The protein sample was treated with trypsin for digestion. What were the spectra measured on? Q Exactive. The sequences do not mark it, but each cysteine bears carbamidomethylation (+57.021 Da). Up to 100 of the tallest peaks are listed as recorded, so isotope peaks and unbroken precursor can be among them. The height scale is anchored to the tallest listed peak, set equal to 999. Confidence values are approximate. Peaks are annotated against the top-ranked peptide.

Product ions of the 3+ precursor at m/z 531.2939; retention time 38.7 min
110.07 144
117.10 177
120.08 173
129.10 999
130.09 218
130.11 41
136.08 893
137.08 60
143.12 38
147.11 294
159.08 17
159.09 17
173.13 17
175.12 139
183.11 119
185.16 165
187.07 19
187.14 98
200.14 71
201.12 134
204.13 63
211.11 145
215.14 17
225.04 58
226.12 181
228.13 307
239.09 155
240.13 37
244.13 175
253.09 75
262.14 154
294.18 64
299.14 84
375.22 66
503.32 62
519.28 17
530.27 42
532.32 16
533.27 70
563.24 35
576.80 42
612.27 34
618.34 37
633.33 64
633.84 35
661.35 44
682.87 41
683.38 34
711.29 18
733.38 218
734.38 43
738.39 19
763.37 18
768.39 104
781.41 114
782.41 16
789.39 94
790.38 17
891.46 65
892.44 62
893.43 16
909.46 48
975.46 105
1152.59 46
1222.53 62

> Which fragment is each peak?
129.10 → y1-H2O
130.09 → y1-NH3
130.11 → y1-H2O isotope
136.08 → Imm-Y
137.08 → Imm-Y isotope
147.11 → y1
200.14 → a2
211.11 → b2-NH3
228.13 → b2
244.13 → y2-H2O
262.14 → y2
375.22 → y3
503.32 → y4
519.28 → y8(2+)
576.80 → y9(2+)
618.34 → y5
633.33 → y10(2+)
633.84 → y10(2+) isotope
682.87 → y11(2+)
683.38 → y11(2+) isotope
738.39 → y12-NH3(2+)
781.41 → y6
782.41 → y6 isotope
891.46 → y7-H2O
892.44 → y7-NH3
909.46 → y7
1152.59 → y9

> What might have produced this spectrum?
VQVIDKQYDKLDK
Match probability: 99%
Lower-ranked matches: -

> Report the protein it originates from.
Syntaxin-132 (SYP132, Q8VZU2), residues 41 to 53 (not unique: other genes encoding it, 1).

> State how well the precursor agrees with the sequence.
-1.2 ppm, based on a calculated m/z of 531.2945.

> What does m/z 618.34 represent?
Peak at m/z 618.34, assigned y5: the last 5 residues (DKLDK), charge 1+.